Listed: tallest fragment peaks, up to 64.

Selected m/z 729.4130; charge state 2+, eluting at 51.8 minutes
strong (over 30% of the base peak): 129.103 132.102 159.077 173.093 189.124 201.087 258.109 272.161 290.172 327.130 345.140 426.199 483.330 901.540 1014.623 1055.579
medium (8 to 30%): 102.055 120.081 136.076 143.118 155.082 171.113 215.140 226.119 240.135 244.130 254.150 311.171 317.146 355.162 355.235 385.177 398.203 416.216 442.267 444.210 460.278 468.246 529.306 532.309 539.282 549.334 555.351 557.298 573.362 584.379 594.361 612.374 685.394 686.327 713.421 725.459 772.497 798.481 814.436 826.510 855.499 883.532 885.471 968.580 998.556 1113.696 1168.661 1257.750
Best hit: AEGSVLEKALGLTGL, almost certain, 99%
Mods: none
Calculated mass: 1456.8137 Da
Precursor error: -1.6 ppm
Matched intensity: 72%
Source protein: Keratin-associated protein 5-3-like (LOC103514453, A0A1S3DA26)
Organism: Diaphorina citri
Precursor neutral mass: 1456.811 Da
Order not fixed by the main ion series: A1-E2
What each peak is: 132.102 [y1] | 189.124 [y2] | 290.172 [y3] | 460.278 [y5] | 573.362 [y6] | 772.497 [y8] | 901.540 [y9] | 1014.623 [y10] | 1113.696 [y11] | 1257.750 [y13] | 201.087 [b2] | 258.109 [b3] | 345.140 [b4] | 444.210 [b5] | 557.298 [b6] | 814.436 [b8] | 885.471 [b9] | 998.556 [b10] | 1055.579 [b11] | 1168.661 [b12] | 171.113 [y2-H2O] | 272.161 [y3-H2O] | 442.267 [y5-H2O] | 555.351 [y6-H2O] | 883.532 [y9-H2O] | 327.130 [b4-H2O] | 426.199 [b5-H2O] | 539.282 [b6-H2O] | 173.093 [a2] | 317.146 [a4] | 416.216 [a5] | 159.077 [internal TG] | 215.140 [internal LT] | 226.119 [internal GSV-H2O] | 244.130 [internal GSV] | 355.235 [internal ALGL] | 102.055 [immonium E]

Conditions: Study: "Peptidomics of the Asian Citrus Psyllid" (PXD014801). Material from Diaphorina citri was analysed. The peptides under study were measured in the absence of a protease digestion step. Instrument for these spectra: Orbitrap Fusion Lumos.